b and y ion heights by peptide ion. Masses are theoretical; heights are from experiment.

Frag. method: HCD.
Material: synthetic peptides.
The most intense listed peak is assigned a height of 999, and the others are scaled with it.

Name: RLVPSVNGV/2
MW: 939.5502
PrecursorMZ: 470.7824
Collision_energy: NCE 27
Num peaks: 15
118.086 130 y1
175.108 340 y2
270.192 40 b2
289.151 170 y3
326.711 20 b6++
369.261 999 b3
383.732 30 b7++
388.219 10 y4
412.243 240 b8++
466.314 20 b4
553.346 569 b5
572.304 260 y6
652.414 829 b6
766.457 579 b7
823.478 290 b8

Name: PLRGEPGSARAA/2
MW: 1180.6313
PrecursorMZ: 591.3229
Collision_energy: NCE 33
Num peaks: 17
161.092 90 y2
211.144 90 b2
367.245 190 b3
388.230 30 y4
397.711 80 b8++
433.230 30 b9++
486.254 210 y10++
511.281 749 b10++
542.797 50 y11++
546.799 180 b11++
553.309 679 b5
629.337 999 y7
707.383 70 b7
758.379 50 y8
794.416 70 b8
815.401 400 y9
865.453 90 b9

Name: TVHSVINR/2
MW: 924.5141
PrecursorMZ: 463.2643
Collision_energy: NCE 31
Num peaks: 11
175.119 70 y1
201.123 50 b2
289.162 20 y2
338.182 140 b3
363.206 999 y6++
402.246 80 y3
412.741 40 y7++
425.214 20 b4
501.314 180 y4
588.346 759 y5
725.405 400 y6

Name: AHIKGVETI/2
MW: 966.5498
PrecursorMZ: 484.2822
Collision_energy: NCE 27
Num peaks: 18
132.102 430 y1
209.103 999 b2
233.150 699 y2
303.690 50 b6++
322.187 360 b3
362.192 30 y3
368.211 100 b7++
418.735 639 b8++
448.764 390 y8++
450.282 70 b4
507.304 80 b5
518.282 20 y5
606.372 270 b6
646.377 230 y6
735.415 619 b7
759.461 659 y7
836.462 410 b8
896.520 20 y8

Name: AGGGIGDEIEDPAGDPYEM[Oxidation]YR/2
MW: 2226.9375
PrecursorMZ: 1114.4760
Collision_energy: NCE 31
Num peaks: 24
175.119 60 y1
243.109 230 b4
338.182 50 y2
356.193 90 b5
413.214 20 b6
485.218 80 y3
528.241 80 b7
607.761 10 y10++
614.260 70 y4
657.284 180 b8
770.368 80 b9
777.324 20 y5
874.376 999 y6
899.411 50 b10
989.403 60 y7
1014.437 90 b11
1046.425 150 y8
1117.462 60 y9
1214.515 849 y10
1329.542 200 y11
1458.584 230 y12
1571.668 70 y13
1700.711 20 y14
1872.759 40 y16

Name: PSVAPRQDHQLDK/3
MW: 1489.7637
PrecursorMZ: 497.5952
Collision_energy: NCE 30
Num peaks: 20
147.113 70 y1
185.092 110 b2
262.140 100 y2
284.160 30 b3
355.198 20 b4
375.224 60 y3
426.222 30 b8++
494.752 30 b9++
503.282 50 y4
558.781 80 b10++
568.794 140 y9++
604.313 240 y10++
615.323 30 b11++
640.341 100 y5
653.847 390 y11++
672.836 90 b12++
697.363 999 y12++
851.437 20 b8
988.496 20 b9
1136.581 20 y9

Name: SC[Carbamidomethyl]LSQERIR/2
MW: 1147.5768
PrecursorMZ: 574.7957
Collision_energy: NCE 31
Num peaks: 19
175.119 689 y1
248.070 999 b2
288.203 200 y2
351.206 50 y5++
361.154 220 b3
394.722 90 y6++
431.198 10 b7++
444.304 350 y3
448.186 80 b4
451.264 210 y7++
531.280 170 y8++
573.347 60 y4
576.245 20 b5
701.405 60 y5
705.287 70 b6
788.437 200 y6
861.388 280 b7
901.521 140 y7
974.472 240 b8

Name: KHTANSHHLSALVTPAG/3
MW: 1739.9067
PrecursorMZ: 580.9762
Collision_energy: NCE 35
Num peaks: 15
147.076 30 y2
244.129 999 y3
266.161 90 b2
345.177 80 y4
367.209 20 b3
457.223 90 b8++
513.765 140 b9++
557.281 120 b10++
592.800 480 b11++
649.342 539 b12++
698.876 200 b13++
749.400 80 b14++
776.380 60 b7
913.439 30 b8
1026.523 10 b9

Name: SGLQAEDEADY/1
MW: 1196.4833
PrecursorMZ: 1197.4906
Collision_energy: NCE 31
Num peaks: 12
145.061 50 b2
182.081 60 y1
258.145 999 b3
297.108 140 y2
368.145 60 y3
386.203 879 b4
457.241 949 b5
586.283 430 b6
701.310 410 b7
741.257 150 y6
830.353 220 b8
901.390 70 b9

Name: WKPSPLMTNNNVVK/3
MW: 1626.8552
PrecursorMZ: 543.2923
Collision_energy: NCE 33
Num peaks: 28
147.113 330 y1
173.128 40 y3++
246.181 170 y2
298.663 300 b5++
315.182 110 b2
345.250 60 y3
355.205 60 b6++
394.717 50 y7++
412.234 50 b3
420.725 30 b7++
459.293 100 y4
460.237 30 y8++
499.266 110 b4
565.305 90 y10++
573.336 220 y5
596.319 50 b5
608.821 40 y11++
687.378 460 y6
709.403 340 b6
721.395 30 y13++
741.382 40 b13++
788.426 999 y7
840.444 80 b7
919.467 519 y8
941.491 20 b8
1032.551 60 y9
1129.603 30 y10
1216.635 20 y11